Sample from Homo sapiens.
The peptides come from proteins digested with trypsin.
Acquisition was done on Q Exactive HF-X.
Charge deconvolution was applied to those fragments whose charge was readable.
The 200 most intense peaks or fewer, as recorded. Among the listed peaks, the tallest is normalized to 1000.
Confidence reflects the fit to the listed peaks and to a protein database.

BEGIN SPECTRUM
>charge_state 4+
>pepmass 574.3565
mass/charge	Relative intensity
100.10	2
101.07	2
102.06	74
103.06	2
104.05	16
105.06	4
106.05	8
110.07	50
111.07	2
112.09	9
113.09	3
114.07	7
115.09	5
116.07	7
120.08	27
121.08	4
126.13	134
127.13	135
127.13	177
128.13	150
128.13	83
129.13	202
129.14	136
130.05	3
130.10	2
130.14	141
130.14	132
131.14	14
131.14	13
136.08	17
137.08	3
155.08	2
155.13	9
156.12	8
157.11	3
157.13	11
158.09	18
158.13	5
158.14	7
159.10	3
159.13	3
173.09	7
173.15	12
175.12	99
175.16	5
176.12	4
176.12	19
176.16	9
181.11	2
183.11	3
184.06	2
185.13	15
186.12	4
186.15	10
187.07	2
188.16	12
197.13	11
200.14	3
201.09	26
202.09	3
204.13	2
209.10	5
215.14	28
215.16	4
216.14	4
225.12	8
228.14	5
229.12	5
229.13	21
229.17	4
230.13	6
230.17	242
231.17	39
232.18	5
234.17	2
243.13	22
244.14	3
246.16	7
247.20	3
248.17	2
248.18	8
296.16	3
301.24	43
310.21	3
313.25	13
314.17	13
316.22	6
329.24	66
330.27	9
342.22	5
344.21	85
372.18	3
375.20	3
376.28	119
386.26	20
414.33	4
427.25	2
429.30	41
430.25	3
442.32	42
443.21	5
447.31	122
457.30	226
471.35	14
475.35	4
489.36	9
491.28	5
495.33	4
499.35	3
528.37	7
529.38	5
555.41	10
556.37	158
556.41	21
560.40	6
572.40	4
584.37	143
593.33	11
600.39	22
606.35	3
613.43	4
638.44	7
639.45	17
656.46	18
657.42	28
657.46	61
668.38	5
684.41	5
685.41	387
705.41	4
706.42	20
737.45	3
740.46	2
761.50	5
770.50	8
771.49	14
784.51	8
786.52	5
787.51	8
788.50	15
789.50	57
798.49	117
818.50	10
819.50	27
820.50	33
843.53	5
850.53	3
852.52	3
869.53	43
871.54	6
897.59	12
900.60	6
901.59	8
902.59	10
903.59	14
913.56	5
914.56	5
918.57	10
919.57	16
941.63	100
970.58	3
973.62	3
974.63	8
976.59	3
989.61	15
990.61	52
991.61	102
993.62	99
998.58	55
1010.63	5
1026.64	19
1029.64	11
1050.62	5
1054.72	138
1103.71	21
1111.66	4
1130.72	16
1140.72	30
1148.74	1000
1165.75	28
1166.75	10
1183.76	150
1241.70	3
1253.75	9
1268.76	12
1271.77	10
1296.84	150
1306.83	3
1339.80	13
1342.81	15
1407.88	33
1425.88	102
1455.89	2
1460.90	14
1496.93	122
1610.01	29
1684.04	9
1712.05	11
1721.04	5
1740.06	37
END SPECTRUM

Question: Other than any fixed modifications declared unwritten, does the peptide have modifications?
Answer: Yes, namely a TMT 6/10/11-plex tag on the N-terminus, a TMT 6/10/11-plex tag on K11 and a TMT 6/10/11-plex tag on K14.

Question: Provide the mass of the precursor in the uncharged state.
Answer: (m/z − 1.00728) × 4 = 2293.397 Da.

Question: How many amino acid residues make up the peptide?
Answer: 14 amino acid residues.

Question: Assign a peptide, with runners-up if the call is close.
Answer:
- (tmt)-NLVELAELELK(tmt)HAK(tmt) 99%

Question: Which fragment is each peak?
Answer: [(685.41, "b4"), (230.17, "tag ion"), (457.30, "b2"), (129.13, "reporter"), (127.13, "reporter"), (556.37, "b3"), (1183.76, "y6"), (128.13, "reporter"), (1296.84, "y7"), (584.37, "y3"), (130.14, "reporter"), (1054.72, "y5"), (129.14, "reporter"), (127.13, "reporter"), (126.13, "reporter"), (130.14, "reporter"), (447.31, "y2"), (1496.93, "y9"), (376.28, "y1"), (798.49, "b5"), (1425.88, "y8"), (941.63, "y4"), (344.21, "b1"), (128.13, "reporter"), (102.06, "E immonium"), (998.58, "b7"), (110.07, "H immonium"), (869.53, "b6"), (429.30, "a2"), (231.17, "tag ion+i"), (1407.88, "y8-H2O"), (1610.01, "y10"), (657.42, "a4"), (1165.75, "y6-H2O"), (215.14, "internal EL-CO"), (201.09, "internal AE"), (243.13, "internal EL"), (600.39, "internal ELK(tmt)"), (919.57, "y12²⁺"), (185.13, "internal LA"), (131.14, "reporter"), (471.35, "internal LK(tmt)"), (314.17, "internal ELA"), (131.14, "reporter"), (157.13, "internal LA-CO"), (1166.75, "y6-H2O+i"), (770.50, "a5"), (225.12, "internal EL-H2O"), (173.09, "internal AE-CO"), (528.37, "a3"), (316.22, "a1"), (1721.04, "y11-H2O"), (443.21, "internal ELAE"), (232.18, "tag ion+2i"), (668.38, "b4-NH3"), (209.10, "internal HA"), (229.12, "internal VE"), (1111.66, "b8"), (216.14, "internal EL-CO+i"), (495.33, "internal K(tmt)H"), (737.45, "internal ELK(tmt)H"), (202.09, "internal AE+i"), (970.58, "a7"), (296.16, "internal ELA-H2O"), (244.14, "internal EL+i"), (372.18, "internal ELE"), (181.11, "internal HA-CO"), (111.07, "H immonium+i"), (103.06, "E immonium+i")]